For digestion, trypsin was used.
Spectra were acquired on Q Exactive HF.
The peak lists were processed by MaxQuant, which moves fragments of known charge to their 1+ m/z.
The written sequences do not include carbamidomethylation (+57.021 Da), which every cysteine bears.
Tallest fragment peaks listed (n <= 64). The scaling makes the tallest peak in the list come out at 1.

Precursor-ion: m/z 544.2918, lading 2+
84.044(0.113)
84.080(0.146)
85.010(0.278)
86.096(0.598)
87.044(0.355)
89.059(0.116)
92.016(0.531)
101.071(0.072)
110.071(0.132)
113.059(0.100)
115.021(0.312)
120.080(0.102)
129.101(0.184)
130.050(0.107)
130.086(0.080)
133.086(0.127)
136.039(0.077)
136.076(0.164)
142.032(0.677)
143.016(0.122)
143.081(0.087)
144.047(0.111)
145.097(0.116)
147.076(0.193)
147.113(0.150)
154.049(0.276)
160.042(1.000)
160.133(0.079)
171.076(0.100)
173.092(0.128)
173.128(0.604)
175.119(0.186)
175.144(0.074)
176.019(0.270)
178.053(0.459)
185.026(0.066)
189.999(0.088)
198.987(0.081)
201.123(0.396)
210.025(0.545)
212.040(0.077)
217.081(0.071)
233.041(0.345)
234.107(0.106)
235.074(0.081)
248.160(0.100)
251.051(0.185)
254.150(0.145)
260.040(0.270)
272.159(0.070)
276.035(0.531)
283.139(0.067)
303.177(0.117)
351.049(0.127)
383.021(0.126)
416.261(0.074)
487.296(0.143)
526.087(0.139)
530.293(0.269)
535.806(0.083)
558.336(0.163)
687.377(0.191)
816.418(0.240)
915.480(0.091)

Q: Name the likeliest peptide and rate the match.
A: ATVEEAALGAR, 0.99

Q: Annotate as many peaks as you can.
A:
| m/z | ion |
|---|---|
| 84.044 | immonium E-H2O |
| 86.096 | immonium L/I |
| 145.097 | a_2+ |
| 173.092 | b_2+ |
| 175.119 | y_1+ |
| 254.150 | b_3-H2O+ |
| 272.159 | b_3+ |
| 303.177 | y_3+ |
| 416.261 | y_4+ |
| 487.296 | y_5+ |
| 558.336 | y_6+ |
| 687.377 | y_7+ |
| 816.418 | y_8+ |
| 915.480 | y_9+ |

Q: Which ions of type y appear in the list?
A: y1, y3, y4, y5, y6, y7, y8 and y9.

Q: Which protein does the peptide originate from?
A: Golgi associated RAB2 interactor family member 4 (Garin4, B7XG49), residues 312 to 322.